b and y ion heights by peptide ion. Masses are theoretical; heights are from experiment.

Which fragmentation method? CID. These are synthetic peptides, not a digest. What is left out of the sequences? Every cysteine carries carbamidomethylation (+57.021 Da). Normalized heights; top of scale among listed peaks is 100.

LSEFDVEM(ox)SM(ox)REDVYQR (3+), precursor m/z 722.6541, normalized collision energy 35
283.158 2 y4(2+)
303.178 2 y2
330.166 5 b3
405.193 1 y6(2+)
466.241 14 y3
477.234 9 b4
483.244 10 y7(2+)
565.309 10 y4
592.261 11 b5
600.277 13 y9(2+)
673.795 21 y10(2+)
679.292 8 b11(2+)
680.336 11 y5
691.330 17 b6
738.316 43 y11(2+)
743.813 8 b12(2+)
787.851 36 y12(2+)
801.327 11 b13(2+)
809.379 4 y6
820.372 2 b7
845.364 69 y13(2+)
850.861 4 b14(2+)
918.898 87 y14(2+)
932.392 2 b15(2+)
965.480 1 y7
967.408 3 b8
983.419 100 y15(2+)
996.422 8 b16(2+)
1026.936 61 y16(2+)
1054.440 2 b9
1112.515 1 y8
1201.475 5 b10

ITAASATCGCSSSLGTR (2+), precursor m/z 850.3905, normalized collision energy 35
276.167 3 y2
286.176 2 b3
333.188 31 y3
357.213 9 b4
434.203 2 y8(2+)
444.245 3 b5
446.272 17 y4
515.282 15 b6
533.304 34 y5
542.729 1 y10(2+)
593.253 4 y11(2+)
616.330 7 b7
620.336 31 y6
628.772 3 y12(2+)
672.288 14 y13(2+)
707.368 60 y7
707.806 60 y14(2+)
743.325 48 y15(2+)
776.361 13 b8
793.849 11 y16(2+)
833.382 40 b9
867.399 18 y8
924.420 88 y9
993.413 14 b10
1080.445 10 b11
1084.451 85 y10
1167.477 15 b12
1185.499 100 y11
1254.509 7 b13
1256.536 44 y12
1343.568 51 y13
1367.593 23 b14
1414.605 8 y14
1424.615 4 b15
1485.642 4 y15
1525.662 6 b16

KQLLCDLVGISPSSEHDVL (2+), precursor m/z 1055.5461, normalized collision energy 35
346.197 1 y3
370.245 2 b3
483.256 5 y4
483.329 5 b4
514.284 3 b9(2+)
542.269 3 y10(2+)
570.780 1 y11(2+)
570.826 1 b10(2+)
612.299 2 y5
614.342 1 b11(2+)
620.314 1 y12(2+)
643.360 5 b5
699.331 3 y6
706.384 2 b13(2+)
734.370 1 y14(2+)
758.387 9 b6
786.363 26 y7
814.385 2 y15(2+)
814.422 2 b15(2+)
871.471 8 b7
883.416 29 y8
927.469 35 y17(2+)
940.465 30 b17(2+)
970.448 96 y9
970.539 96 b8
989.999 57 b18(2+)
991.499 20 y18(2+)
1027.560 10 b9
1083.532 3 y10
1140.553 100 y11
1140.645 100 b10
1227.677 19 b11
1239.622 14 y12
1324.729 1 b12
1352.706 11 y13
1411.761 3 b13
1467.733 3 y14
1498.793 2 b14
1627.763 5 y15
1627.836 5 b15
1740.847 2 y16
1764.895 1 b16
1853.931 14 y17

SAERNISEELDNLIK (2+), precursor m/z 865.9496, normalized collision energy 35
260.197 5 y2
288.119 1 b3
373.281 3 y3
444.215 4 b8(2+)
444.220 4 b4
487.264 39 y8(2+)
487.324 39 y4
508.736 6 b9(2+)
530.780 1 y9(2+)
558.263 6 b5
565.278 5 b10(2+)
587.322 2 y10(2+)
602.351 7 y5
622.791 17 b11(2+)
644.343 2 y11(2+)
671.347 24 b6
679.813 25 b12(2+)
715.435 12 y6
722.394 24 y12(2+)
736.355 80 b13(2+)
758.379 12 b7
786.915 5 y13(2+)
792.897 3 b14(2+)
822.434 7 y14(2+)
844.477 20 y7
887.422 28 b8
973.520 4 y8
1016.464 35 b9
1060.552 12 y9
1129.548 20 b10
1173.636 4 y10
1244.575 100 b11
1287.679 6 y11
1358.618 21 b12
1443.780 6 y12
1471.702 39 b13
1572.823 1 y13
1584.786 31 b14

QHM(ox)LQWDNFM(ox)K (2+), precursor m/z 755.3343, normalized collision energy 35
266.125 6 b2
294.148 10 y2
413.160 7 b3
420.695 1 b6(2+)
428.687 1 y6(2+)
441.217 10 y3
478.208 2 b7(2+)
492.716 4 y7(2+)
526.244 8 b4
535.230 1 b8(2+)
549.258 1 y8(2+)
555.260 100 y4
622.776 14 y9(2+)
654.303 12 b5
670.286 53 y5
682.282 23 b10(2+)
691.305 41 y10(2+)
840.382 12 b6
856.366 97 y6
955.409 20 b7
984.424 43 y7
1069.452 3 b8
1097.508 41 y8
1216.520 3 b9
1244.544 55 y9
1363.556 4 b10
1381.603 1 y10

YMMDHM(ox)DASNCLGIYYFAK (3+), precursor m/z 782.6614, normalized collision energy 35
295.111 1 b2
346.176 1 y5(2+)
365.218 4 y3
413.140 5 b6(2+)
426.152 2 b3
431.229 4 y7(2+)
470.654 4 b7(2+)
487.771 3 y8(2+)
506.172 4 b8(2+)
528.282 12 y4
541.179 11 b4
549.688 3 b9(2+)
567.786 7 y9(2+)
606.710 11 b10(2+)
668.324 8 y11(2+)
678.237 18 b5
686.725 22 b11(2+)
691.345 42 y5
703.842 7 y12(2+)
743.267 30 b12(2+)
761.356 10 y13(2+)
771.778 15 b13(2+)
804.429 16 y6
825.273 3 b6
828.320 14 b14(2+)
861.451 100 y7
903.403 4 y15(2+)
909.851 5 b15(2+)
940.300 10 b7
960.916 5 y16(2+)
974.535 37 y8
1011.337 11 b8
1026.437 18 y17(2+)
1064.917 3 b17(2+)
1091.957 3 y18(2+)
1098.369 5 b9
1100.436 6 b18(2+)
1134.565 12 y9
1212.412 4 b10
1248.608 2 y10
1335.640 1 y11
1372.443 2 b11
1406.677 1 y12
1485.527 1 b12
1521.704 1 y13
1655.632 1 b14

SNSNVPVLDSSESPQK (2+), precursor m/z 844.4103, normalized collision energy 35
275.171 1 y2
289.114 1 b3
372.224 2 y3
403.157 2 b4
439.199 1 y8(2+)
459.256 4 y4
495.741 1 y9(2+)
502.226 22 b5
545.275 1 y10(2+)
588.299 1 y5
593.801 2 y11(2+)
599.278 1 b6
643.335 1 y12(2+)
675.331 2 y6
698.347 3 b7
700.357 1 y13(2+)
743.873 4 y14(2+)
762.363 5 y7
800.894 1 y15(2+)
811.431 3 b8
877.390 8 y8
926.458 2 b9
990.474 8 y9
1013.490 1 b10
1089.542 2 y10
1100.522 1 b11
1186.595 100 y11
1229.564 3 b12
1285.663 3 y12
1316.596 2 b13
1399.706 1 y13
1413.649 1 b14
1486.738 1 y14
1541.708 1 b15